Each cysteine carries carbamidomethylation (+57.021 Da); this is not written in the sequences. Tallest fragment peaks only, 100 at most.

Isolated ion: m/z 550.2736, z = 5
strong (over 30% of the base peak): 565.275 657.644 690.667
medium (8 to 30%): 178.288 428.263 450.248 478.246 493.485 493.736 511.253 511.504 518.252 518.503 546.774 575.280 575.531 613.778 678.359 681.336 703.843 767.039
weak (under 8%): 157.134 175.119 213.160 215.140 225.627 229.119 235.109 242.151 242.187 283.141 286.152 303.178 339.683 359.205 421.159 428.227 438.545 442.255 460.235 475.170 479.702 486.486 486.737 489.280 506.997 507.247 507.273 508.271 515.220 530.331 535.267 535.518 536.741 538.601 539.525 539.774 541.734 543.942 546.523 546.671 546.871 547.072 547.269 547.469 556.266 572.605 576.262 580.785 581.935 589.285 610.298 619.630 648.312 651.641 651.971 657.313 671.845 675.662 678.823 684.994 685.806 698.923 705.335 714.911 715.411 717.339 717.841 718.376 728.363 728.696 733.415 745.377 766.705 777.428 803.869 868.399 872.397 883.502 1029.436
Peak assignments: y1 = 175.119 | y2 = 303.178 | y3 = 450.248 | y3++ = 225.627 | y4 = 565.275 | y4++ = 283.141 | y5 = 678.359 | y5++ = 339.683 | y6 = 777.428 | b4 = 428.227 | b6 = 648.312 | b7 = 705.335 | b8 = 868.399 | b10++ = 556.266 | b11++ = 613.778 | b13++ = 685.806 | b15++ = 803.869 | b16++ = 872.397 | b16+++ = 581.935 | b17+++ = 619.630 | b18+++ = 657.644 | b19+++ = 690.667 | b20+++ = 728.363 | b21+++ = 766.705 | y2-NH3 = 286.152 | y4-H2O = 547.269 | precursor-H2O^5 = 546.671 | precursor-NH3^5 = 546.871 | int(VL) = 213.160 | int(LD) = 229.119 | precursor-NH3^5 isotope = 547.072 | b20+++ isotope = 728.696 | b21+++ isotope = 767.039
Hits: {"VRGDYGGYKDDSGVHHLNVLDFQR": "very strong"}
Formula: C120H179N37O38; Share of listed intensity explained: 56%; Cleavages seen: 16 of 23; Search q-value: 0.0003; From protein: 1,4-dihydroxy-2-naphthoyl-CoA synthase (menB, P0ABU0); Residues: 90-113; Protein's organism: Escherichia coli

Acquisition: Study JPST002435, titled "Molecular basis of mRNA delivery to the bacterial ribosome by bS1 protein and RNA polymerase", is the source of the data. The sample was sourced from Escherichia coli. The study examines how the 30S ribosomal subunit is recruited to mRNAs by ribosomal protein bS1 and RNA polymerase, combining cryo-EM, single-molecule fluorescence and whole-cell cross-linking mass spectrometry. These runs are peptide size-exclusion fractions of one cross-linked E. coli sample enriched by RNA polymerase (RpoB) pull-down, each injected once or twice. Recorded for this sample: fraction: peptide SEC fraction 10. The peptides come from proteins digested with trypsin. The fragmentation method was HCD, and the measurements were made on Orbitrap Fusion Lumos.